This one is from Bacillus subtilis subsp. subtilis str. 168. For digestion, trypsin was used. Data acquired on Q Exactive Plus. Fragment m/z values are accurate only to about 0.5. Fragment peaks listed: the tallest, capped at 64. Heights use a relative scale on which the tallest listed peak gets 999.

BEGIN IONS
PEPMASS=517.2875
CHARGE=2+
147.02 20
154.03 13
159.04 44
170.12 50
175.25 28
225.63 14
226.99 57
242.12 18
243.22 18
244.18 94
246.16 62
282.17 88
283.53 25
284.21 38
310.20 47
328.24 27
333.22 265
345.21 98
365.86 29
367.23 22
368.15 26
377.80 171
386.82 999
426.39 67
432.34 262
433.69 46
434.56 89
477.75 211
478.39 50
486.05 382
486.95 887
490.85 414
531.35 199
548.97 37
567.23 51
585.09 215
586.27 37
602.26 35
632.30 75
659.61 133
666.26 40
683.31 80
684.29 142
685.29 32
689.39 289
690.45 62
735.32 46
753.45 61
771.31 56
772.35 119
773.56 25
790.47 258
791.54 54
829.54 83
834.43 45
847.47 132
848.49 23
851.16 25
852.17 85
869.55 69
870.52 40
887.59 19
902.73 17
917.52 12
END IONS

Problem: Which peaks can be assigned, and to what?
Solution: 147.02 [y1 +K] | 246.16 [y2 +V] | 333.22 [y3 +S] | 432.34 [y4 +V] | 531.35 [y5 +V] | 689.39 [y7 +GT] | 790.47 [y8 +T] | 847.47 [y9 +G] | 244.18 [b2 +WG] | 345.21 [b3 +T] | 602.26 [b6 +GTV] | 386.82 [y8-H2O++] | 829.54 [y9-H2O] | 683.31 [b7-H2O] | 869.55 [b9-H2O] | 690.45 [y7 13C] | 791.54 [y8 13C] | 848.49 [y9 13C] | 870.52 [b9-H2O 13C]

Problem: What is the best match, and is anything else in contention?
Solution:
  WGTGTVVSVK (prob. 99%)

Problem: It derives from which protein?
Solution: ATP-dependent DNA helicase PcrA (pcrA, O34580), residues 699 to 708.

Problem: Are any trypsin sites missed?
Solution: No.

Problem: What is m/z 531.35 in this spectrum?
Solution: The ion y5 accounts for m/z 531.35: the last 5 residues (VVSVK), charge 1+.